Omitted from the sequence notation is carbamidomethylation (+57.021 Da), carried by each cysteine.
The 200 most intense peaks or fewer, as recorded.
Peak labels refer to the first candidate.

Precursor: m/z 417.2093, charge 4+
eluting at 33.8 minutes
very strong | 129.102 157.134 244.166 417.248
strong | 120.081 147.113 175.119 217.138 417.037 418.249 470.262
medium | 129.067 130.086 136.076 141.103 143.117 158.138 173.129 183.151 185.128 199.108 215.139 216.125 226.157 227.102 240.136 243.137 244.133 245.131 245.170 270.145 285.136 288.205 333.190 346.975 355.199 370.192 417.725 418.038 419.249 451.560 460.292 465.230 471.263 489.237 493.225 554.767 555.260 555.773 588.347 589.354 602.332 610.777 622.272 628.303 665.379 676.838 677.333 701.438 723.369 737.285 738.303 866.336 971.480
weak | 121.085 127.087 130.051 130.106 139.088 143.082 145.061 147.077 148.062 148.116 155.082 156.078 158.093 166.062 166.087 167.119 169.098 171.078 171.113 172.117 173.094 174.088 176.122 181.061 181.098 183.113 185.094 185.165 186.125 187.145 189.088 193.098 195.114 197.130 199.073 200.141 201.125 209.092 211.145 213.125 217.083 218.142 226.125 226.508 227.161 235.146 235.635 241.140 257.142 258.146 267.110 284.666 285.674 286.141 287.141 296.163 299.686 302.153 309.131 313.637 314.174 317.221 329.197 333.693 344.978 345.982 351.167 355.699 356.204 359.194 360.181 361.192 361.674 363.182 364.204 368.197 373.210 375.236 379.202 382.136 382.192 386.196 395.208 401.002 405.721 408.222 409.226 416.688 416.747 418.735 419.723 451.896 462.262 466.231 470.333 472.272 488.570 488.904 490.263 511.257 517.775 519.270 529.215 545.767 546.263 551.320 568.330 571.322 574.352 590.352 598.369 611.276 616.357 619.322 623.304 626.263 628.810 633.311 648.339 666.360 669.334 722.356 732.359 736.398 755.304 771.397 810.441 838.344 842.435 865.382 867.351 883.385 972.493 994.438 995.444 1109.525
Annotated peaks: imm F = 120.081, imm F isotope = 121.085, y(1)-18 = 129.102, y(1)-17 = 130.086, y(1)-18 isotope = 130.106, y(1) = 147.113, y(1) isotope = 148.116, a(2) = 157.134, a(2) isotope = 158.138, b(2)-18 = 167.119, b(2) = 185.128, y(2)-18 = 226.157, y(2)-18 isotope = 227.161, y(4)^2 = 235.635, y(6)^3 = 243.137, y(2) = 244.166, y(2) isotope = 245.170, b(3)-18 = 296.163, y(5)^2 = 299.686, b(3) = 314.174, y(3)-18 = 355.199, y(3)-18 isotope = 356.204, y(6)^2 = 364.204, y(3) = 373.210, int. HED = 382.136, y(11)^3 = 451.560, y(11)^3 isotope = 451.896, y(4) = 470.262, y(4) isotope = 471.263, y(9)-18^2 = 545.767, y(9)^2 = 554.767, y(5) = 598.369, int. PFHED = 626.263, y(10)^2 = 628.303, y(10)^2 isotope = 628.810, y(11)^2 = 676.838, b(6)-18 = 677.333, y(12)-18^2 = 732.359, int. PFHEDE = 755.304, y(7) = 842.435, y(8) = 971.480
Possible peptides:
1. ALEPFHEDEKPEPK (confidence 99%)
Precursor mass error: +2.1 ppm
Cleavages seen: 12 of 13
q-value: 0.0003
Measured neutral mass: 1664.808 Da
Order taken from the database: A1-L2

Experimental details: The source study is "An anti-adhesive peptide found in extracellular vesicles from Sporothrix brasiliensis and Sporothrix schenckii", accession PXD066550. The origin of the sample is Sporothrix sp. The proteins were cleaved with trypsin. Spectra were recorded on Orbitrap Exploris 480 using HCD fragmentation.